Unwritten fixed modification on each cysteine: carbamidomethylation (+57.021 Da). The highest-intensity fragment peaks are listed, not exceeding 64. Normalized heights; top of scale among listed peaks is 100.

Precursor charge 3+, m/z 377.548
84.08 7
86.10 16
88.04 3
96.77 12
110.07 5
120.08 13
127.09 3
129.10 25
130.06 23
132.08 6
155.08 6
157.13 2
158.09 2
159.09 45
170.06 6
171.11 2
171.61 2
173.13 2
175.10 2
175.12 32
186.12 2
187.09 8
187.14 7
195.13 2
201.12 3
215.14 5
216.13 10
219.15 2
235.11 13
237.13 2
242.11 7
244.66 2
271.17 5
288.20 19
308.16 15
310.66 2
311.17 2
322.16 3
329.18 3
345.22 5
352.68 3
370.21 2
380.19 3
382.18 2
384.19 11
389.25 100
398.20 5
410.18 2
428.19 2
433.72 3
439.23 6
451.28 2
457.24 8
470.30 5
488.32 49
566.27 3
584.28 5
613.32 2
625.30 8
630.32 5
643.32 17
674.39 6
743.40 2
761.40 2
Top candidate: SKGPSWVTLR - high, 99%
PTMs: none
Chemical formula: C51H83N15O14
Intensity explained: 66%
Cleavages seen: 7 of 9
Order not fixed by the main ion series: S1-K2, G3-P4
Peak identities:
84.08 → K-NH3 immonium
86.10 → L/I immonium
127.09 → internal-GP-CO
155.08 → internal-GP
158.09 → y1-NH3
159.09 → W immonium
173.13 → internal-VT-CO
175.12 → y1
186.12 → y3-H2O++
187.14 → internal-TL-CO
195.13 → y3++
201.12 → internal-VT
215.14 → internal-TL
216.13 → b2
242.11 → internal-GPS
244.66 → y4++
271.17 → y2-NH3
288.20 → y2
322.16 → b6++
329.18 → y5-NH3++
370.21 → b4
389.25 → y3
428.19 → internal-GPSW
439.23 → b5-H2O
457.24 → b5
470.30 → y4-H2O
488.32 → y4
625.30 → b6-H2O
643.32 → b6
674.39 → y5

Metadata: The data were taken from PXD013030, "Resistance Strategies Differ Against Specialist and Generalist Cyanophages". The sample: organism: Synechococcus; treatment: cyanophage infection. The sample was digested using trypsin. The instrument in this experiment was Q Exactive; ions were fragmented by HCD.